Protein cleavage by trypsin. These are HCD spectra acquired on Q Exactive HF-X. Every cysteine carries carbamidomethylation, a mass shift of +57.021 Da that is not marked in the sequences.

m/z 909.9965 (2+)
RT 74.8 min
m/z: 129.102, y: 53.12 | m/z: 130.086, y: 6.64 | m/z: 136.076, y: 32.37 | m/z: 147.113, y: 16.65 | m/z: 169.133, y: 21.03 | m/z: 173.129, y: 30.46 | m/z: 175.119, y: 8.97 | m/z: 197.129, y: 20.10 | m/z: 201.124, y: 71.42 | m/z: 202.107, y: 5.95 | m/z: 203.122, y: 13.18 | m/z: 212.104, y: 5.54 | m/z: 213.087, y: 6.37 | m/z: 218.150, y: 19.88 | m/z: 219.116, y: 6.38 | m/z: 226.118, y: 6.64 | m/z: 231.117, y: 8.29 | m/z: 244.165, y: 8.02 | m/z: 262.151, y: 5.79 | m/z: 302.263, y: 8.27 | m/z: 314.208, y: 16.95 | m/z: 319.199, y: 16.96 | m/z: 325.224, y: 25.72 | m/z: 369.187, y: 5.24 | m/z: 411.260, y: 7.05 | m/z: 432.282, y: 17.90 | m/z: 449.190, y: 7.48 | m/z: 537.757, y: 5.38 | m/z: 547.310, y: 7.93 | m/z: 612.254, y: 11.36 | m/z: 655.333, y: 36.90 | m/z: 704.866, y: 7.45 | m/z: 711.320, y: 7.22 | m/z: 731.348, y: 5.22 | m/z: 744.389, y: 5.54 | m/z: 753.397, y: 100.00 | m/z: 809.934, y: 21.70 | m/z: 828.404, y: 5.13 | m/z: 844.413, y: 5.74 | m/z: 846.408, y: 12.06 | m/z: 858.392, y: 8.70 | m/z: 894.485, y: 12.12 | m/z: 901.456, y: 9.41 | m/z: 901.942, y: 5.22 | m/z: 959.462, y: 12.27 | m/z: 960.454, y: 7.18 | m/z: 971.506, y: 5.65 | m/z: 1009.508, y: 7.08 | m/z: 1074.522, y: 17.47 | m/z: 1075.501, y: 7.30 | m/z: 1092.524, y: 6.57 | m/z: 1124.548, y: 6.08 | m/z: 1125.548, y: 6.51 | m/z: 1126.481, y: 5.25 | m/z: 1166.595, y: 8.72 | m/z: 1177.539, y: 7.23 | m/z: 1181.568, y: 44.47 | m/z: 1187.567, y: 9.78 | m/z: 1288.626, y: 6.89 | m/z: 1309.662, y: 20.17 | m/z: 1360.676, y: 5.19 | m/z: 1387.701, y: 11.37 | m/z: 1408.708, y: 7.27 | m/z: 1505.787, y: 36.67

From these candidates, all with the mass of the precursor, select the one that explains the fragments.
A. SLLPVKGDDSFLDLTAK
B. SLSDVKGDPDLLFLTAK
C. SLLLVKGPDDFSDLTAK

A
Count the b and y ions that match: 18 for A, 7 for B and 11 for C.

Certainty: 0.99
Annotation: y1-18 at 129.102, y1-17 at 130.086, y1 at 147.113, PV-28 internal at 169.133, a2 at 173.129, PV internal at 197.129, b2 at 201.124, y2 at 218.150, b3 at 314.208, y3 at 319.199, PVK internal at 325.224, b4 at 411.260, y4 at 432.282, y5 at 547.310, y12^2 at 655.333, y13^2 at 704.866, y14-18^2 at 744.389, y14^2 at 753.397, y15^2 at 809.934, y8 at 894.485, y10 at 1124.548, y10 isotope at 1125.548, y11 at 1181.568, y12 at 1309.662, b13 at 1387.701, y14 at 1505.787